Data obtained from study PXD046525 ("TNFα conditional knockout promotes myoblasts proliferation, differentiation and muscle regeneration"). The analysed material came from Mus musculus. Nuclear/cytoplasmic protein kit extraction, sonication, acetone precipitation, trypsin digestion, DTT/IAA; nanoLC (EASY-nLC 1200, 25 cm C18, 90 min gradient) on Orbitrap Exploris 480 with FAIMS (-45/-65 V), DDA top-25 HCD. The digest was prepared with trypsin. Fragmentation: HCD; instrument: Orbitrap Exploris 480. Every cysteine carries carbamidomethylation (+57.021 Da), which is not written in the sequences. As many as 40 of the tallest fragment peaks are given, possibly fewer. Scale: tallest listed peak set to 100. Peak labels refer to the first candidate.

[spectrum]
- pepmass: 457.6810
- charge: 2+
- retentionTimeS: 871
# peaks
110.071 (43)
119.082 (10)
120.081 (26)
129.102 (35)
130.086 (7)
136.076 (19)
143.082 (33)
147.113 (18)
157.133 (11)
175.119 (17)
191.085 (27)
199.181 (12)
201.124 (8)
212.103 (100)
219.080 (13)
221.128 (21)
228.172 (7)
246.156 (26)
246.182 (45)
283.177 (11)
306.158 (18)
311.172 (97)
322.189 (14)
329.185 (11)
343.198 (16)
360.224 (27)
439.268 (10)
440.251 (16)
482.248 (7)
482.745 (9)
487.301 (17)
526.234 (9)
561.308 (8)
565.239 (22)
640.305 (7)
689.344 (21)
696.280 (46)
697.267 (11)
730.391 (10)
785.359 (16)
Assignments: 696.28 = y6, 191.09 = a2, 565.24 = y5, 306.16 = y2, 175.12 = y1, 219.08 = b2
Candidate: SMMGSDMR
Conf.: 0.95
Modified residues: none; Elemental formula: C33H59N11O13S3; Calculated monoisotopic mass: 913.3456 Da; Precursor mass error: +2.0 ppm; Share of listed intensity explained: 16%; Backbone bonds with an ion: 4 of 7; Protein match: Splicing factor, proline- and glutamine-rich (Sfpq, Q8VIJ6); Location: 648-655; Organism: Mus musculus; Precursor neutral mass: 913.347 Da; Termini: one end was not made by the enzyme; Stretches of unproven order: S1-M2, G4-D6